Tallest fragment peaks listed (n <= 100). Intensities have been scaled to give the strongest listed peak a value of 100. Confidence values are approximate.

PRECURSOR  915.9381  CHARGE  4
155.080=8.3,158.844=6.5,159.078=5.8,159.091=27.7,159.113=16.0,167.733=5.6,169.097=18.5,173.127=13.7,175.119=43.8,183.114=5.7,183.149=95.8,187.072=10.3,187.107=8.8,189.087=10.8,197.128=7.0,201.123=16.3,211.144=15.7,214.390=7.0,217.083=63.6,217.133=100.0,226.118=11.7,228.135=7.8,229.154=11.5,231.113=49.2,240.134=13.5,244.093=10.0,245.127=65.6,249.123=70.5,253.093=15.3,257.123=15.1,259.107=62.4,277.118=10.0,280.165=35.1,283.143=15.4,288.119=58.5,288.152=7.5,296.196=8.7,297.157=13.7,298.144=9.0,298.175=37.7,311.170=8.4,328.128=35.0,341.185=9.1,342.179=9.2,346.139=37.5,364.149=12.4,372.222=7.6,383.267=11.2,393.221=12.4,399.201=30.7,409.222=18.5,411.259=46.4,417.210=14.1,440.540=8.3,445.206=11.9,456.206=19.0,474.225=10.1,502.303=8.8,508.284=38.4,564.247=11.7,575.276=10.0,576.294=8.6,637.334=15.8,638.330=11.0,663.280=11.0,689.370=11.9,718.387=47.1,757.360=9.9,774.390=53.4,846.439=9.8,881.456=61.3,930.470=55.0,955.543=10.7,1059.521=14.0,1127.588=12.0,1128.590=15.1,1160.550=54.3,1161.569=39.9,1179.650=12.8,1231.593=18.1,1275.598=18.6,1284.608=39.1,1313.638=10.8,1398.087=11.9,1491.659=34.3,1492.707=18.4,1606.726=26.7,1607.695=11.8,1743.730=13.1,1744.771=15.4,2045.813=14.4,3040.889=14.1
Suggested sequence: EFSVTDAVPFPISLIWNHDSEDTEGVHEVFSR selected as M+1
Confidence in the match: 85%
Also possible: EFSVTDAVPFPISLIWN[Deamidated]HDSEDTEGVHEVFSR (prob. 5%)
The 1 Da shift has two readings: isotope or deamidation.
Chemical formula: C165H239N41O54; Share of listed intensity explained: 42%; Cleavages seen: 15 of 31; Taxon: Homo sapiens; Order taken from the database: E1-F2, V4-S13, L14-N17, S20-E21, G25-V26, F30-S31
Assignments (best match): 175.119: y1, 409.222: y3, 508.284: y4, 637.334: y5, 774.390: y6, 930.470: y8, 1059.521: y9, 1160.550: y10, 1275.598: y11, 1491.659: y13, 1606.726: y14, 1743.730: y15, 757.360: y19^3+, 277.118: b2, 364.149: b3, 245.127: y2-NH3, 259.107: b2-H2O, 346.139: b3-H2O, 445.206: b4-H2O, 249.123: a2, 280.165: internal PIS-H2O, 288.119: internal TDA, 298.175: internal PIS, 342.179: internal PFP, 411.259: internal PISL, 159.091: imm(W)

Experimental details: The sample derives from Homo sapiens. Conditions of this sample: strain: HEK-293; material: cells. The protease here was trypsin. The fragmentation method was HCD.